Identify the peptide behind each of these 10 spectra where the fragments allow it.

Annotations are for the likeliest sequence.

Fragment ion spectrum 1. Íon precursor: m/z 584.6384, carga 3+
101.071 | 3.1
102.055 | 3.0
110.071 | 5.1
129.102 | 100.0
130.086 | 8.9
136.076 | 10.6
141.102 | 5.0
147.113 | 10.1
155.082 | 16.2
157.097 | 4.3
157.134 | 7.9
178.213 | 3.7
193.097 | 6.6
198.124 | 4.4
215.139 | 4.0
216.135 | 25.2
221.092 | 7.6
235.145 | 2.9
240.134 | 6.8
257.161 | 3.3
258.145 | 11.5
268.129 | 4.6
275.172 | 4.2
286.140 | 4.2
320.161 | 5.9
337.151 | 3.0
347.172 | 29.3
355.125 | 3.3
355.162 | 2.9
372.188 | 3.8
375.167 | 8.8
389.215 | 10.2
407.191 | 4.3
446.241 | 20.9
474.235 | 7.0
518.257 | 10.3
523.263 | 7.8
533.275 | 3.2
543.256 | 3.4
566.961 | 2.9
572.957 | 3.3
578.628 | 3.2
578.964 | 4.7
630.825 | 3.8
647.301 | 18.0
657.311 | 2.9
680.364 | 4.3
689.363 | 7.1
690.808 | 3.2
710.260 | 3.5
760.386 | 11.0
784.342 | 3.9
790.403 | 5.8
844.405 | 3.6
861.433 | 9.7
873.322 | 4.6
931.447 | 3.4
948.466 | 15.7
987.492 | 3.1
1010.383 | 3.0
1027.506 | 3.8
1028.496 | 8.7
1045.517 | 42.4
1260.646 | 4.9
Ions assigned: no assignments
Candidate peptides: unknown

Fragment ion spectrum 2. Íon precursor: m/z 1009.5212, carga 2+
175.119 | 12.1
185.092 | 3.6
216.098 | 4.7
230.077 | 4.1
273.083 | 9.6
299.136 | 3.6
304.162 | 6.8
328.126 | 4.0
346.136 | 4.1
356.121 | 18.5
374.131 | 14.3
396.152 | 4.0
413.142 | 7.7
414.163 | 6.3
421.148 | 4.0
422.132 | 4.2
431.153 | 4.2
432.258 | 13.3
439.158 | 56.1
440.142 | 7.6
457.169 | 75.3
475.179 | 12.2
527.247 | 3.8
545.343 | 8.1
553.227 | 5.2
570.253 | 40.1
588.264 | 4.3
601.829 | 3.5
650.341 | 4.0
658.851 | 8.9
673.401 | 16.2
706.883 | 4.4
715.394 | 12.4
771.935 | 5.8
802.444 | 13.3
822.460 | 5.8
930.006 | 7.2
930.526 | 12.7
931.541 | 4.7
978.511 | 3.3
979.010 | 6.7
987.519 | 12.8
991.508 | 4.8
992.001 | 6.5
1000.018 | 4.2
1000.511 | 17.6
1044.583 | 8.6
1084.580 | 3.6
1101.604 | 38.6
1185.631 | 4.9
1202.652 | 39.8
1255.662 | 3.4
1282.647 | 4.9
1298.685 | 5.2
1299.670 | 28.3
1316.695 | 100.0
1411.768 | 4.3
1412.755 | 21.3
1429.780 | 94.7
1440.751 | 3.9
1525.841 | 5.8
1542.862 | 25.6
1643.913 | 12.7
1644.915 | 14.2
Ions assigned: no assignments
Candidate peptides: no confident match

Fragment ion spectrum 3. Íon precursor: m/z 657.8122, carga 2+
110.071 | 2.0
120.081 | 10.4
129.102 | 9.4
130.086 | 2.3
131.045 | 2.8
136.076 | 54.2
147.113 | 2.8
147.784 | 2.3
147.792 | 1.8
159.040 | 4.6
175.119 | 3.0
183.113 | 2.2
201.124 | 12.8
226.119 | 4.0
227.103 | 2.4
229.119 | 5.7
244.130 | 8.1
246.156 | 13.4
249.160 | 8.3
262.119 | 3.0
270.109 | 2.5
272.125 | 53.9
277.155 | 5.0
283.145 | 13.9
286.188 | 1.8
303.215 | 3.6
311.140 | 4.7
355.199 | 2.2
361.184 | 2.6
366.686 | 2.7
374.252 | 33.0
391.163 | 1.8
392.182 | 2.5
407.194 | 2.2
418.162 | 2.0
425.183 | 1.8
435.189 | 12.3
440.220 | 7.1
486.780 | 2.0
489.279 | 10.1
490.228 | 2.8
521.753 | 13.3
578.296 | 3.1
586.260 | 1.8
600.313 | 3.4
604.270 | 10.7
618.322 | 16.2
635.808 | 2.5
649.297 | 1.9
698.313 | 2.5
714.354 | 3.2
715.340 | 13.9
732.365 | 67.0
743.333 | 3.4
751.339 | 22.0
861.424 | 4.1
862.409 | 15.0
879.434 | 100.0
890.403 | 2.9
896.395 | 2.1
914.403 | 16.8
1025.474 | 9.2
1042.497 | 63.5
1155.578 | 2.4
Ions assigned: 147.113 is y1; 303.215 is y2; 374.252 is y3; 489.279 is y4; 618.322 is y5; 732.365 is y6; 366.686 is y6^2; 879.434 is y7; 440.220 is y7^2; 1042.497 is y8; 521.753 is y8^2; 1155.578 is y9; 578.296 is y9^2; 129.102 is y1-H2O; 130.086 is y1-NH3; 286.188 is y2-NH3; 600.313 is y5-H2O; 714.354 is y6-H2O; 715.340 is y6-NH3; 861.424 is y7-H2O; 862.409 is y7-NH3; 1025.474 is y8-NH3; 249.160 is int. IY-CO; 262.119 is int. FN; 277.155 is int. IY; 283.145 is int. YF-CO; 311.140 is int. YF; 391.163 is int. FNE; 425.183 is int. YFN; 120.081 is immonium F; 136.076 is immonium Y
Candidate peptides:
#1 [Acetyl]-DIYFNEDARK at M+2 [secure, 99%]

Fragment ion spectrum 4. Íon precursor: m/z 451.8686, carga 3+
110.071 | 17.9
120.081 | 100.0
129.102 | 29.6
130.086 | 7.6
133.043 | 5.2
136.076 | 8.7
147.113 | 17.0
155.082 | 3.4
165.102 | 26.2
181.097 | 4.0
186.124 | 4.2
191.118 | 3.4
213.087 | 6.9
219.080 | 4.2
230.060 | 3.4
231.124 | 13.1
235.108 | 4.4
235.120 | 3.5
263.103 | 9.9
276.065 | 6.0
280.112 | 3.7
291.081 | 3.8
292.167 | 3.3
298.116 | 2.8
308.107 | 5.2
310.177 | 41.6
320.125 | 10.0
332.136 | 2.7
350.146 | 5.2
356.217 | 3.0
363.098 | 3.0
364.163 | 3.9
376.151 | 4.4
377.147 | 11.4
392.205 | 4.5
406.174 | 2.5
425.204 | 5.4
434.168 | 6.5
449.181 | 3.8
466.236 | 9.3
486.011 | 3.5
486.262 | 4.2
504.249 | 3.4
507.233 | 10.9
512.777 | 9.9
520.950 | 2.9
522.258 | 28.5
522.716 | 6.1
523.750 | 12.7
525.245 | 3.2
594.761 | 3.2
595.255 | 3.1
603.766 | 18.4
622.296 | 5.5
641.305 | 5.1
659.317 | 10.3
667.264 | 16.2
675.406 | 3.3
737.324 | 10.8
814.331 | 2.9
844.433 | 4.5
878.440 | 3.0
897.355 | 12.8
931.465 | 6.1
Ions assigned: 147.113 is y1; 310.177 is y2; 425.204 is y3; 522.258 is y4; 659.317 is y5; 844.433 is y7; 931.465 is y8; 466.236 is y8^2; 523.750 is y9^2; 603.766 is y10^2; 308.107 is b2; 522.716 is b9^2; 129.102 is y1-H2O; 130.086 is y1-NH3; 292.167 is y2-H2O; 504.249 is y4-H2O; 641.305 is y5-H2O; 594.761 is y10-H2O^2; 814.331 is b7-H2O; 280.112 is a2; 186.124 is int. GK; 213.087 is int. PD; 235.120 is int. HP; 276.065 is int. C[Carbamidomethyl]D; 350.146 is int. HPD; 363.098 is int. C[Carbamidomethyl]DS; 376.151 is int. PDY; 110.071 is immonium H; 120.081 is immonium F; 133.043 is immonium C(cam); 136.076 is immonium Y; 595.255 is y10-H2O^2 isotope
Candidate peptides:
#1 FC[Carbamidomethyl]DSGKHPDYK [secure, 99%]
Mass error: +1.5 ppm

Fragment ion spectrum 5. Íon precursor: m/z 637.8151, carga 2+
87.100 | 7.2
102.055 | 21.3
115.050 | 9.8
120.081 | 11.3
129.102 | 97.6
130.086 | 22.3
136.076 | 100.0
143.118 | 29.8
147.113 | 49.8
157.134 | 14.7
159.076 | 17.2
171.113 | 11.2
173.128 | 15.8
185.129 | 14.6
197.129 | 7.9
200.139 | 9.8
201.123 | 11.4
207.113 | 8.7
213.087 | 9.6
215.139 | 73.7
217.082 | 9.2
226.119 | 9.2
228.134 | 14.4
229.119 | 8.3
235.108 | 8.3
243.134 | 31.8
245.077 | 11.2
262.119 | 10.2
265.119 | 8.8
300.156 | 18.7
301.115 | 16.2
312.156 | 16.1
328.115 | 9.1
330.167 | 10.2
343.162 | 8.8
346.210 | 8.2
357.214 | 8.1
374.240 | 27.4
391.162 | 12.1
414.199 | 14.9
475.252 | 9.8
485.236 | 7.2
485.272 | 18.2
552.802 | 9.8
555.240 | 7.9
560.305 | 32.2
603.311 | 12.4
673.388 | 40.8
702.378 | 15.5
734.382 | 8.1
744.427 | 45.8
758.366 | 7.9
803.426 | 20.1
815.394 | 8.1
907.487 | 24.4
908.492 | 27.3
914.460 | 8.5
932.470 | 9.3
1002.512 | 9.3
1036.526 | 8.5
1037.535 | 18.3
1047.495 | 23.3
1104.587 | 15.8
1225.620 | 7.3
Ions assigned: no assignments
Candidate peptides: none found

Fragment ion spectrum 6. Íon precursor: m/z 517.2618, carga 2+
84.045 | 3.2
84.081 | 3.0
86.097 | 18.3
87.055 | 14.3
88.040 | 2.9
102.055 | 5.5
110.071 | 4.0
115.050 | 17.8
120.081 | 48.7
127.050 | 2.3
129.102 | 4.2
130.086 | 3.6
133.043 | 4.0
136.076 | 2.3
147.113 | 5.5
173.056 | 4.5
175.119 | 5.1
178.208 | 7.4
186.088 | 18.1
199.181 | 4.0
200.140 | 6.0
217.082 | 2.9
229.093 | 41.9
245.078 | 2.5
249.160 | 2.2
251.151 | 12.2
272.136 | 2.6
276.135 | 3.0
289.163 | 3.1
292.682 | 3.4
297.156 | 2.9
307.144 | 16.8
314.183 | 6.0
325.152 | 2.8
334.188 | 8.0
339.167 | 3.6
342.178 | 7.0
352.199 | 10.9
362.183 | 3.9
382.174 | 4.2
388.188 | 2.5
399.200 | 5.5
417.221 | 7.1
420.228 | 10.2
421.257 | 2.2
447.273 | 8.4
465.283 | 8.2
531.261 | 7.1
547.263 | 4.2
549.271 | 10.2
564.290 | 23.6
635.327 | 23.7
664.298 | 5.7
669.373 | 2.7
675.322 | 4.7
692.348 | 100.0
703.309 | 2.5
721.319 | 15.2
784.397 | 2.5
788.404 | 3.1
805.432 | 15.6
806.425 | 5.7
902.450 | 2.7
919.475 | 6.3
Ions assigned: 175.119 is y1; 289.163 is y2; 417.221 is y3; 564.290 is y4; 635.327 is y5; 692.348 is y6; 805.432 is y7; 272.136 is y2-NH3; 547.263 is y4-NH3; 675.322 is y6-NH3; 788.404 is y7-NH3; 276.135 is int. FQ; 84.045 is immonium Q-NH3; 86.097 is immonium L/I; 87.055 is immonium N; 120.081 is immonium F; 806.425 is y7 isotope
Candidate peptides:
#1 [Acetyl]-AN[Deamidated]LGAFQNR [favoured, 65%]
#2 [Acetyl]-ANLGAFQNR at M+1 [outside chance, 25%]

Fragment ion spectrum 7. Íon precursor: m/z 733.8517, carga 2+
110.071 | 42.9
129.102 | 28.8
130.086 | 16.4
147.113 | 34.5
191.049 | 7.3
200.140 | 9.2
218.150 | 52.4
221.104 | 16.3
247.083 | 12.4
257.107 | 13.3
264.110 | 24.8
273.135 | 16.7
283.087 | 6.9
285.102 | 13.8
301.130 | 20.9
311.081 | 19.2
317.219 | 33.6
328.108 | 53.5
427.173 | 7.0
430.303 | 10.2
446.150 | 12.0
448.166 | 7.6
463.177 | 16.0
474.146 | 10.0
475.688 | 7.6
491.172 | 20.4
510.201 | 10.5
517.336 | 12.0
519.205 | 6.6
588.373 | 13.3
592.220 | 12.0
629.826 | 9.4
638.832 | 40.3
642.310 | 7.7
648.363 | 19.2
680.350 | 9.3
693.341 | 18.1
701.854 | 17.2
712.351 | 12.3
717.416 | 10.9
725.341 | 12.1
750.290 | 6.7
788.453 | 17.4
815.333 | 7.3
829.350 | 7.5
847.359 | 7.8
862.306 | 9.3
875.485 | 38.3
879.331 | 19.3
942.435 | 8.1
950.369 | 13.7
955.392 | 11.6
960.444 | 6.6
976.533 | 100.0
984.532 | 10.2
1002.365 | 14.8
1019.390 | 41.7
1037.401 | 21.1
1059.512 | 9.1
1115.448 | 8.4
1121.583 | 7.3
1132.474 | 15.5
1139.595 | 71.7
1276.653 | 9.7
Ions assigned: 147.113 is y1; 218.150 is y2; 317.219 is y3; 430.303 is y4; 517.336 is y5; 588.373 is y6; 717.416 is y7; 788.453 is y8; 875.485 is y9; 976.533 is y10; 1139.595 is y11; 1276.653 is y12; 638.832 is y12^2; 129.102 is y1-H2O; 130.086 is y1-NH3; 200.140 is y2-H2O; 1121.583 is y11-H2O; 629.826 is y12-H2O^2; 273.135 is int. HY-CO; 301.130 is int. HY; 110.071 is immonium H
Candidate peptides:
#1 [Acetyl]-M[Oxidation]HYTSAEASIVAK at M+1 [probable, 90%]

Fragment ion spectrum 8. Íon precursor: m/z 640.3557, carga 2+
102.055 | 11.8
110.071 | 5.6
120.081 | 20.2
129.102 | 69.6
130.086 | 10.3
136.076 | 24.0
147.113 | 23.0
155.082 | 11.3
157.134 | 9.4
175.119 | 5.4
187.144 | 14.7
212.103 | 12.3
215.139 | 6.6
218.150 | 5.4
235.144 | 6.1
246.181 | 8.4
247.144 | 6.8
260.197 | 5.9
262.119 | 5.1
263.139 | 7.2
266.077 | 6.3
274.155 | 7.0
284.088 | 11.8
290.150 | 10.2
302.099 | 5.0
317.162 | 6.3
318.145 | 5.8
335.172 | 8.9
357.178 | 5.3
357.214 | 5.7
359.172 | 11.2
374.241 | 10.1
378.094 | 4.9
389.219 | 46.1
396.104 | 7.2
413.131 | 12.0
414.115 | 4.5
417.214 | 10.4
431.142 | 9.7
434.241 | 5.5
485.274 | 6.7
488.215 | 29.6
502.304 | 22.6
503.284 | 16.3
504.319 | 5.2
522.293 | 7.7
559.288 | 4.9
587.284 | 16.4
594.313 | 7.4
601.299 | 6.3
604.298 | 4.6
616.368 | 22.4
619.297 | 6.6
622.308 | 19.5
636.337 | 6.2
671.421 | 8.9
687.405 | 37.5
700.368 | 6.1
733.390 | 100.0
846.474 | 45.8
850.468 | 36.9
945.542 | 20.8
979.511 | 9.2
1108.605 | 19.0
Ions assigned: no assignments
Candidate peptides: none found

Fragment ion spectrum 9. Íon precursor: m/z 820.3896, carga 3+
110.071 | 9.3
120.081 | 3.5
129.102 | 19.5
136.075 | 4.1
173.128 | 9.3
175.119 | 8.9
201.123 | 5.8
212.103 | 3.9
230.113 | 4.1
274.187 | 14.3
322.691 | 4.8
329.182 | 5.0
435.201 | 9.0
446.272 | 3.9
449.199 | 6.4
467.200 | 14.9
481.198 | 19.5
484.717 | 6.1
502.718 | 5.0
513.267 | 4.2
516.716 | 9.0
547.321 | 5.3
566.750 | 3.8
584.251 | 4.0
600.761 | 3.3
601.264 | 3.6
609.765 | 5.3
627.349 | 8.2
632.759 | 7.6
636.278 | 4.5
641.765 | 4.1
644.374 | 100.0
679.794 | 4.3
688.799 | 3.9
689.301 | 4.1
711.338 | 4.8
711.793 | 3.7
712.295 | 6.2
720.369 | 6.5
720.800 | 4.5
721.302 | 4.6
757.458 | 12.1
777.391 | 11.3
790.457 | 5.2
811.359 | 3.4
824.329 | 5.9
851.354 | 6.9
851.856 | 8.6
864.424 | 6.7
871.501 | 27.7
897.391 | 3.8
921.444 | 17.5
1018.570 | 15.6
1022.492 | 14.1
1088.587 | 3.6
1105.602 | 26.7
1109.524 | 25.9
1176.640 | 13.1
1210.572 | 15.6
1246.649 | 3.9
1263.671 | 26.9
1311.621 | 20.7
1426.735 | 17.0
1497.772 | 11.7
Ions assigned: 175.119 is y1; 446.272 is y4; 547.321 is y5; 644.374 is y6; 322.691 is y6^2; 757.458 is y7; 871.501 is y8; 1018.570 is y9; 1105.602 is y10; 1176.640 is y11; 1263.671 is y12; 1426.735 is y13; 1497.772 is y14; 230.113 is b4^2; 824.329 is b7; 481.198 is b8^2; 516.716 is b9^2; 641.765 is b11^2; 720.800 is b13^2; 851.354 is b15^2; 627.349 is y6-NH3; 1246.649 is y12-NH3; 689.301 is b6-CH4SO; 897.391 is b8-CH4SO; 632.759 is b11-H2O^2; 711.793 is b13-H2O^2; 110.071 is immonium H; 120.081 is immonium F; 136.075 is immonium Y; 712.295 is b13-H2O^2 isotope; 721.302 is b13^2 isotope; 851.856 is b15^2 isotope
Candidate peptides:
#1 KSNEM[Oxidation]M[Oxidation]AHAYSASFNIPTTGLR at M+1 [secure, 99%]

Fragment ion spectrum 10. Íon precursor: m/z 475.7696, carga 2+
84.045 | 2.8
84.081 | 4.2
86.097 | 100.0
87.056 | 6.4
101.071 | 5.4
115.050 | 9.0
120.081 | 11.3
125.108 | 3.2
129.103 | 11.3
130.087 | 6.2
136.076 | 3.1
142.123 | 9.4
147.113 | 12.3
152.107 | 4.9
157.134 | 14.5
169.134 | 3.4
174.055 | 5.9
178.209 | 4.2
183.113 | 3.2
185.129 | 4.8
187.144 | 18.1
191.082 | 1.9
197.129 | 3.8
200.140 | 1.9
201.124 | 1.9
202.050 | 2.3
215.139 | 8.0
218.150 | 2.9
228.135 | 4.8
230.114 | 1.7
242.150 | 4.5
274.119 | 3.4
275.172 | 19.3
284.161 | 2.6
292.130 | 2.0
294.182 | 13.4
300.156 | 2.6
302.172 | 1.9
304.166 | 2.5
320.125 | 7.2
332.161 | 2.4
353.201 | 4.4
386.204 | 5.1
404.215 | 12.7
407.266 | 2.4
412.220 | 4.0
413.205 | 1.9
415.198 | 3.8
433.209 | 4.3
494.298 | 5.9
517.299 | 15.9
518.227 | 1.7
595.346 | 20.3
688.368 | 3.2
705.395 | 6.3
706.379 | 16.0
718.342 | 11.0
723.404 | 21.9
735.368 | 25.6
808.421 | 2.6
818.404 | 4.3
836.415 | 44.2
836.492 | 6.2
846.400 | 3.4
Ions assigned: 147.113 is y1; 294.182 is y2; 407.266 is y3; 494.298 is y4; 595.346 is y5; 723.404 is y6; 836.492 is y7; 129.103 is y1-H2O; 130.087 is y1-NH3; 705.395 is y6-H2O; 706.379 is y6-NH3; 353.201 is y6-H2O^2; 183.113 is int. SI-H2O; 201.124 is int. SI; 230.114 is int. QT; 242.150 is int. LQ; 284.161 is int. TSI-H2O; 302.172 is int. TSI; 84.045 is immonium Q-NH3; 84.081 is immonium K-NH3; 86.097 is immonium L/I; 101.071 is immonium Q; 120.081 is immonium F
Candidate peptides:
#1 [Acetyl]-ALQTSIFK at M+1 [probable, 90%]

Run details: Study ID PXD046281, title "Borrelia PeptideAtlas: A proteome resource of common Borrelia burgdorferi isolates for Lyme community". The sample was obtained from Borreliella burgdorferi.